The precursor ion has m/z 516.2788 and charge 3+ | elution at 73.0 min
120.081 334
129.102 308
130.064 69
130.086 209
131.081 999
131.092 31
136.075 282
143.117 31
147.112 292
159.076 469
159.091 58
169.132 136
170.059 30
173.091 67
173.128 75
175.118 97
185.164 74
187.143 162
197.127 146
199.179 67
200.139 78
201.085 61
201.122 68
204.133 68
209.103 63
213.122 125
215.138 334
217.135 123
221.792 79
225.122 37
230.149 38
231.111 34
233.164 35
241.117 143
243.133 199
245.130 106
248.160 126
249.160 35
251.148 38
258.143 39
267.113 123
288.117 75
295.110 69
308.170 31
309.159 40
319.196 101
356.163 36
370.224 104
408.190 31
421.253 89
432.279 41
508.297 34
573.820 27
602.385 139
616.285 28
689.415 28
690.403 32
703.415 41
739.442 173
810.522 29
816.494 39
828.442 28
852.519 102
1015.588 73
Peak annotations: 131.081 -> a2, 159.076 -> b2, 215.138 -> EL-CO internal, 129.102 -> y1-H2O, 147.112 -> y1, 136.075 -> immonium Y, 130.086 -> y1-NH3, 243.133 -> EL internal, 739.442 -> y7, 602.385 -> y6, 248.160 -> y2, 217.135 -> LM-CO internal, 267.113 -> MY-CO internal, 245.130 -> LM internal, 370.224 -> y7^2, 852.519 -> y8, 319.196 -> y3, 421.253 -> LHAV internal, 288.117 -> b3, 1015.588 -> y9, 295.110 -> MY internal, 173.091 -> AT internal, 209.103 -> HA internal, 201.085 -> AE internal, 432.279 -> y4, 251.148 -> LH internal, 230.149 -> y2-H2O, 225.122 -> EL-H2O internal, 508.297 -> y9^2, 408.190 -> LMY internal, 308.170 -> HAV internal, 573.820 -> y10^2
Proposed peptide: SAELMYLHAVLATK
ID confidence: 0.99
Formula: C70H115N17O20S; Theoretical neutral mass: 1545.8225 Da; Mass error: -5.1 ppm; Explained intensity: 68%; Backbone bonds with an ion: 11 of 13; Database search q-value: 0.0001; Source protein: Tetratricopeptide repeat protein 21B (Ttc21b, Q0HA38); Location: 394-407; Taxon: Mus musculus; Precursor neutral mass: 1545.815 Da; Stretches of unproven order: S1-A2, A9-V10

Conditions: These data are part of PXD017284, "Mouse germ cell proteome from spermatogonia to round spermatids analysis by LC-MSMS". The analysed material came from Mus musculus. The proteins had been digested by trypsin. The mass spectrometer used was Q Exactive HF, with HCD as the fragmentation method.